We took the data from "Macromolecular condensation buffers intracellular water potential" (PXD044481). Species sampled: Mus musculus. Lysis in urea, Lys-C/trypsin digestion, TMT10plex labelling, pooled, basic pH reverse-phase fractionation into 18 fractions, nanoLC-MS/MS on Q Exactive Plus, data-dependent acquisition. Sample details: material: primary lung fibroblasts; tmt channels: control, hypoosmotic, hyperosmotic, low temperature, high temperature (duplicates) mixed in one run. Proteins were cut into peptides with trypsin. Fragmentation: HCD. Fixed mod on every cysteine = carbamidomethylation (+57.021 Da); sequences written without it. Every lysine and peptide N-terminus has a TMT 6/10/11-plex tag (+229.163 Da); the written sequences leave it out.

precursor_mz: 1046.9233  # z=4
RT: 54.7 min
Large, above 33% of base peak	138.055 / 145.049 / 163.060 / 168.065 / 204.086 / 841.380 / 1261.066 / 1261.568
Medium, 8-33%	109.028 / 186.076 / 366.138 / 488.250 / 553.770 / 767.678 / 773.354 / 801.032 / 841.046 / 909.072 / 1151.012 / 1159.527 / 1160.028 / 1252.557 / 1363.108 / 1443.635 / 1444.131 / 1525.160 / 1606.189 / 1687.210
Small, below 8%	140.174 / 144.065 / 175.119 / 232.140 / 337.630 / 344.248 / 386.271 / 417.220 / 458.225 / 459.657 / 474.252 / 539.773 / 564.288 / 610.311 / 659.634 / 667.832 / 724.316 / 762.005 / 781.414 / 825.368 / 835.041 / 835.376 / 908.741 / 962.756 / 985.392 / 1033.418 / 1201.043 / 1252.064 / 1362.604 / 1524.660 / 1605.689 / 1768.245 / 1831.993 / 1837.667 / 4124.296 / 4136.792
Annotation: oxonium HexNAc fragment (138.055); oxonium HexNAc fragment (144.065); oxonium HexNAc-2H2O (168.065); y1 (175.119); oxonium HexNAc-H2O (186.076); oxonium HexNAc (204.086); y2 (232.140); oxonium HexHexNAc (366.138); b1 (386.271); y4 (417.220); b6++ (488.250); b7++ (553.770); y5 (564.288); b8++ (610.311); y6 (724.316); Y0+++ (773.354); b4 (781.414); y7 (825.368); Y1+++ (841.046); Y1+++ isotope (841.380); Y2+++ (908.741); Y2+++ isotope (909.072); Y3+++ (962.756); y8 (985.392); Y0++ (1159.527); Y0++ isotope (1160.028); Y1++ (1261.066); Y1++ isotope (1261.568); Y2++ (1362.604); Y2++ isotope (1363.108); Y3++ (1443.635); Y3++ isotope (1444.131); Y4++ (1524.660); Y4++ isotope (1525.160); Y5++ (1605.689); Y5++ isotope (1606.189)
Candidate sequences: {"RHEEGHMLN(+1864.63)CTCFGQGR via the M+2 peak": "90%"}
PTMs: an N-glycan of composition HexNAc2Hex9 on N9; Calculated mass: 4181.6807 Da; Matched intensity: 66%; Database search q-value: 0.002; Taxon: Mus musculus; Residues whose order the peaks leave open: H2-E4, G5-H6, G14-Q15